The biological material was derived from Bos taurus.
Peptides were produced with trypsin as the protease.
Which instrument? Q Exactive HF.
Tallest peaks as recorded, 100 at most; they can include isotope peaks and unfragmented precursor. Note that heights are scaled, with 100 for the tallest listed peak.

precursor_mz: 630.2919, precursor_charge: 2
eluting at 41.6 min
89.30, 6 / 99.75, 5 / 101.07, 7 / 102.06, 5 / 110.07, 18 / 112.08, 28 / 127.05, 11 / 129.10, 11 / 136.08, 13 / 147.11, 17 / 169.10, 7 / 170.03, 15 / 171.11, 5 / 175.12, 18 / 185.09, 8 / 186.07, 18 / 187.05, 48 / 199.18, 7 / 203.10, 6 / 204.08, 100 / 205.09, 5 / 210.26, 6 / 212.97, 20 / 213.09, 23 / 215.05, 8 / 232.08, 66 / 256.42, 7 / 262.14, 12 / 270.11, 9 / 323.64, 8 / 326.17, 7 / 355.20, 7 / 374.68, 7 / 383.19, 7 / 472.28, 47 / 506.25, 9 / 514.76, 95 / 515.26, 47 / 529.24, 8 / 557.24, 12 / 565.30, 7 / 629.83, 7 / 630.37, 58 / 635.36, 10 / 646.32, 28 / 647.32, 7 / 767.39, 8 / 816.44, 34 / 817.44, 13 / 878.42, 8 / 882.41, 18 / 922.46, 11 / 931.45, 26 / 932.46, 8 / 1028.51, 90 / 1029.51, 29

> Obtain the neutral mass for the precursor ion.
1258.569 Da, obtained as 2 × (m/z − 1.00728).

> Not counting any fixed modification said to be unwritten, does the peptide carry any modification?
Yes, this peptide carries propionamide on C2 and propionamide on C7.

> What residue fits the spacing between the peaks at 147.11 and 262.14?
The gap comes to 115.03. The residue that fits is aspartate (D), residue mass 115.03.

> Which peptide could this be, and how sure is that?
#1 GC[+71.0371]PDGLC[+71.0371]PLDK (confidence 99%)

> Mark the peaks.
m/z 129.10: y1-H2O+
m/z 147.11: y1+
m/z 171.11: internal GL
m/z 185.09: internal PD-CO
m/z 204.08: a2+
m/z 205.09: a2+ iso1
m/z 213.09: internal PD
m/z 232.08: b2+
m/z 262.14: y2+
m/z 270.11: internal PDG
m/z 326.17: internal PLD
m/z 383.19: internal PDGL
m/z 472.28: y4+
m/z 514.76: y9++
m/z 515.26: y9++ iso1
m/z 557.24: internal PDGLC[+71.0371]
m/z 646.32: y5+
m/z 816.44: y7+
m/z 817.44: y7+ iso1
m/z 931.45: y8+
m/z 932.46: y8+ iso1
m/z 1028.51: y9+
m/z 1029.51: y9+ iso1

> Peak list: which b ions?
b2.

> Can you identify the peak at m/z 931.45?
The annotation at m/z 931.45 is y8+, which stands for the last 8 residues (DGLCPLDK), charge 1+.

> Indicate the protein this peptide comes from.
Lysophosphatidic acid phosphatase type 6 (ACP6, A6H757), residues 388 to 398.